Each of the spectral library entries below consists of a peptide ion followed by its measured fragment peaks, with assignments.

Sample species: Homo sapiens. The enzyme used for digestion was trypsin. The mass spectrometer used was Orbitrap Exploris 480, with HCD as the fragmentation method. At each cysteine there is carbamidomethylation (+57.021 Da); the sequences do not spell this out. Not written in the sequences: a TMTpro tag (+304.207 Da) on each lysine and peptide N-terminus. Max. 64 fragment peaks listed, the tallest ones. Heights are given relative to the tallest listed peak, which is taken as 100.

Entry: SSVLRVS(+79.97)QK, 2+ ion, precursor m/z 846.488
110.071 3
230.170 2
233.180 3
305.214 5 intact tag
388.287 3
392.247 1 b1+
451.320 4 y1+
572.344 1 b8-H3PO4++
578.346 1 b3+
579.378 3 y2+
581.350 2
648.400 2 y3-H3PO4+
661.347 1
691.432 1 b4+
747.470 2 y4-H3PO4+
782.492 1
783.505 6
788.495 6
788.989 9
797.500 100 p-H3PO4++
806.506 28
837.485 1 p-H2O++
918.603 2 a6+
946.601 1 b6+
1015.620 6 b7-H3PO4+
1016.640 1
1115.701 1
1143.682 2 b8-H3PO4+
1161.690 3
1178.711 2
1202.758 1 y8-H3PO4+
1289.783 1
1361.828 2
1364.837 1
1404.861 1
1405.862 2
1415.837 5
1418.847 2
1421.856 2
1432.858 21
1433.858 31
1436.866 8
1438.878 10
1444.841 1
1450.872 4
1451.868 6
1454.873 2
1456.889 2
1460.844 2
1461.853 3
1464.862 1
1467.875 1
1530.834 1
1531.830 2
Reliability: almost certain, 99%

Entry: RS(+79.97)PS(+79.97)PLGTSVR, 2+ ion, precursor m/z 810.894
110.071 4
112.087 3 imm. R-NH3
175.119 8 y1+
182.045 2
199.071 2
230.150 2
230.170 7
305.214 8 intact tag
314.099 2
419.294 3
451.320 8
461.314 7 b1+
513.312 2
519.289 6 y5+
520.355 2
530.336 19 b2-H3PO4+
634.866 2
682.904 3
690.905 8
691.906 9
695.401 2
696.409 8
697.910 3
698.919 6
699.913 4
700.907 6
703.912 11
704.406 17
707.927 2
711.413 4 y7-H2O+
712.918 100
721.841 3
721.923 83
729.425 22 y7+
730.930 8
731.890 3
743.395 2
752.903 6
753.395 4
761.904 27 p-H3PO4++
770.910 11
794.388 5 b4-H3PO4+
798.448 2 y8-H3PO4+
806.460 3
877.483 4
895.501 19 y9-H3PO4+
913.511 4
964.526 3
1222.694 2
1250.676 3
1251.679 3
1252.690 3
1264.677 3
1269.708 3
1285.751 2
1292.692 3
1293.678 3
1294.695 3
1295.704 3
1296.701 4
1298.706 3
1362.682 3
1368.686 3
1394.683 2
Reliability: almost certain, 99%